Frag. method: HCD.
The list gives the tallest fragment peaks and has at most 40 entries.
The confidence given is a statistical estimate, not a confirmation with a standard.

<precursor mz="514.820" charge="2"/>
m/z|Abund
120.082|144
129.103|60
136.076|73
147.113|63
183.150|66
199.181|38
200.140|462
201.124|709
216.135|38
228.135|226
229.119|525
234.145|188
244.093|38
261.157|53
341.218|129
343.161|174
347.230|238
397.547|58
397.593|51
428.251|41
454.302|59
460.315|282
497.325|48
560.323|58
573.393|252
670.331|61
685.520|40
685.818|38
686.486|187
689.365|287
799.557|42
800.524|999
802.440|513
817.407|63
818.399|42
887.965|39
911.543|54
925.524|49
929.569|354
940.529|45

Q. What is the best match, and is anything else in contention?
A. VENLLLLSK, probability 0.90

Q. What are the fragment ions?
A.
147.11	y1
234.15	y2
347.23	y3
460.32	y4
573.39	y5
686.49	y6
800.52	y7
929.57	y8
229.12	b2
343.16	b3
129.10	y1-18
216.14	y2-18
201.12	a2
200.14	internal-NL-28
228.14	internal-NL
244.09	internal-EN
341.22	internal-NLL
454.30	internal-NLLL

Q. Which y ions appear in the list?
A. y1, y2, y3, y4, y5, y6, y7 and y8.

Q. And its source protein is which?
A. DNA-binding protein Ikaros (IKZF1, Q13422), residues 370 to 378.

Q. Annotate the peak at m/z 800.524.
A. m/z 800.524, ion y7, the last 7 residues (NLLLLSK), charge 1+.

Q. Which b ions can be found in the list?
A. b2 and b3.